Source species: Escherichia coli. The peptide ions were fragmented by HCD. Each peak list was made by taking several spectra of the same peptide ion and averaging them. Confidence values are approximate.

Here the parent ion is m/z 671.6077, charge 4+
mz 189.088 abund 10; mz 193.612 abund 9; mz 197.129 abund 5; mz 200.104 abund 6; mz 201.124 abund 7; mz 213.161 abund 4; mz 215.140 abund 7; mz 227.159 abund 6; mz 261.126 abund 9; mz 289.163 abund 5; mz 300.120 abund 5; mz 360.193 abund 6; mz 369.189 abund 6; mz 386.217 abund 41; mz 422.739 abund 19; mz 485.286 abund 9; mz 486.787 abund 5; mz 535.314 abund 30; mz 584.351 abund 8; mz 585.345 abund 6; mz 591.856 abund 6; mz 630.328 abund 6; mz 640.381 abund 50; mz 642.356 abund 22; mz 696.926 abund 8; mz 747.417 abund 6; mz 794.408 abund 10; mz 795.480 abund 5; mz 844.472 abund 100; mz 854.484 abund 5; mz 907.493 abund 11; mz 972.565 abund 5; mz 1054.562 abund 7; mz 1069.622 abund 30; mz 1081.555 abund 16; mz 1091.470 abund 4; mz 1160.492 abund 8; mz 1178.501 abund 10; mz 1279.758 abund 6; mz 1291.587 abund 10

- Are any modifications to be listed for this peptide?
  No reportable modification.

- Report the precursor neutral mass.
  M = (m/z − 1.00728) × 4 = 2682.402 Da.

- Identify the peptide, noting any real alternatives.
  STENTEKWDSLLPLPKPYVVPGGR
Confidence: 0.99

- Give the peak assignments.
    189.088 b2
  193.612 y4(2+)
  197.129 internal VP
  201.124 internal SL
  261.126 internal PY
  289.163 y3
  300.120 b3-H2O
  360.193 internal PYV
  369.189 y4-NH3
  386.217 y4
  422.739 y8(2+)
  485.286 y5
  486.787 y9(2+)
  535.314 y10(2+)
  584.351 y6
  585.345 internal PKPYV
  591.856 y11(2+)
  640.381 y12(2+)
  696.926 y13(2+)
  747.417 y7
  844.472 y8
  972.565 y9
  1069.622 y10
  1091.470 b9
  1160.492 b10-H2O
  1178.501 b10
  1279.758 y12
  1291.587 b11

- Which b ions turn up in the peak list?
  b2, b9, b10 and b11.